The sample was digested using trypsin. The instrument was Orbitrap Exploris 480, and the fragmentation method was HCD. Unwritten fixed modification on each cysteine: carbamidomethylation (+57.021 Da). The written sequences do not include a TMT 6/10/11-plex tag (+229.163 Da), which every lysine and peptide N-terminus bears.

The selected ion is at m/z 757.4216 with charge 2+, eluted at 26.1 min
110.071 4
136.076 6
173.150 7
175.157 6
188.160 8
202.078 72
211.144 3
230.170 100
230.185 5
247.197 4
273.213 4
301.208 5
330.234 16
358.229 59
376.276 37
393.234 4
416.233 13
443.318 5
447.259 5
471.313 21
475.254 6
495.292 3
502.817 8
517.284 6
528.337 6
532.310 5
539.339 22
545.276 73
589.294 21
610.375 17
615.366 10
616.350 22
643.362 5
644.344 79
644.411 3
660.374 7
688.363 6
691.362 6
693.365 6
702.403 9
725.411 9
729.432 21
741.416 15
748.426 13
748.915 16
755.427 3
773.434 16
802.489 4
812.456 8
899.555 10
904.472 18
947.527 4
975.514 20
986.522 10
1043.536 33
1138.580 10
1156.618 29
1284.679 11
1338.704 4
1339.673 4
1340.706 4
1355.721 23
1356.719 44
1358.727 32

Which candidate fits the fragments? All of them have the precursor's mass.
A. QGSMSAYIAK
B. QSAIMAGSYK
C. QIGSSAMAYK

Option C: QIGSSAMAYK. Tally of matched b and y ions: 4 for A, 6 for B and 17 for C.

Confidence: fairly confident, 90%
Peak assignments: [(136.076, "Imm-Y"), (230.170, "cleaved tag"), (330.234, "a1"), (358.229, "b1"), (376.276, "y1"), (443.318, "a2"), (471.313, "b2"), (528.337, "b3"), (539.339, "y2"), (610.375, "y3"), (615.366, "b4"), (702.403, "b5"), (741.416, "y4"), (748.426, "p-H2O^2"), (748.915, "p-NH3^2"), (755.427, "b6-H2O"), (773.434, "b6"), (812.456, "y5"), (904.472, "b7"), (975.514, "b8"), (986.522, "y7"), (1043.536, "y8"), (1138.580, "b9"), (1156.618, "y9")]